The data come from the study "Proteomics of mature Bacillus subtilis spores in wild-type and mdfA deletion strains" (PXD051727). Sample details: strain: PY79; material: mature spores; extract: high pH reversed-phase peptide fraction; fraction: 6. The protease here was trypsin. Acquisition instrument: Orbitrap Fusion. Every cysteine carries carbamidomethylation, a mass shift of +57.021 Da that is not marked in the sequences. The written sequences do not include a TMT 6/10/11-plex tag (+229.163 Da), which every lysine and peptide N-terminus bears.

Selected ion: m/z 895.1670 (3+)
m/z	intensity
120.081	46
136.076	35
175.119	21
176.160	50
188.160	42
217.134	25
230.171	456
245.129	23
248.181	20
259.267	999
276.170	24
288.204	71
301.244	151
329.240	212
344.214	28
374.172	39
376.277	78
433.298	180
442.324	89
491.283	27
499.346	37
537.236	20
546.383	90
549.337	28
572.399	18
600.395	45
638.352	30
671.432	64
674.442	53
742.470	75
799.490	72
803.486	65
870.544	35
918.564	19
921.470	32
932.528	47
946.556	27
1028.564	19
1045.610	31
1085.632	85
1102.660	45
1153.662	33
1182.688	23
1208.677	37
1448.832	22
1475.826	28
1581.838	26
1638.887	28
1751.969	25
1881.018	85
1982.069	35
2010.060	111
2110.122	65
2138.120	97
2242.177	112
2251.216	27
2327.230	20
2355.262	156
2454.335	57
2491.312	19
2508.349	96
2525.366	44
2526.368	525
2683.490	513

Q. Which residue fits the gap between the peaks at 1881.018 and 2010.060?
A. The residue mass of glutamate (E) is 129.043, which matches the gap of 129.042.

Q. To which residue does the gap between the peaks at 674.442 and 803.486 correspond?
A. Gap of 129.044 observed, consistent with residue mass 129.043 for glutamate (E).

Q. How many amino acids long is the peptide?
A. Residue count: 20.

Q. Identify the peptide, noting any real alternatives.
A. VIGTAAGFRPFEYLEEQIGK
P(correct): 0.99

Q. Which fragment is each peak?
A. Imm-F (120.081), Imm-Y (136.076), internal PF-CO (217.134), whole tag (230.171), internal PF (245.129), a1 (301.244), b1 (329.240), internal PFE (374.172), y1 (376.277), y2 (433.298), b2 (442.324), b3 (499.346), internal PFEY (537.236), y3 (546.383), a4 (572.399), b4 (600.395), b5 (671.432), y4 (674.442), b6 (742.470), b7 (799.490), y5 (803.486), a8 (918.564), y6 (932.528), b8 (946.556), y7 (1045.610), b9-NH3 (1085.632), b9 (1102.660), b10-NH3 (1182.688), y8 (1208.677), b12 (1475.826), y11 (1581.838), b13 (1638.887), b14 (1751.969), b15 (1881.018), a16 (1982.069), b16 (2010.060), a17 (2110.122), b17 (2138.120), y18 (2242.177), b18 (2251.216), y19 (2355.262), p (2683.490)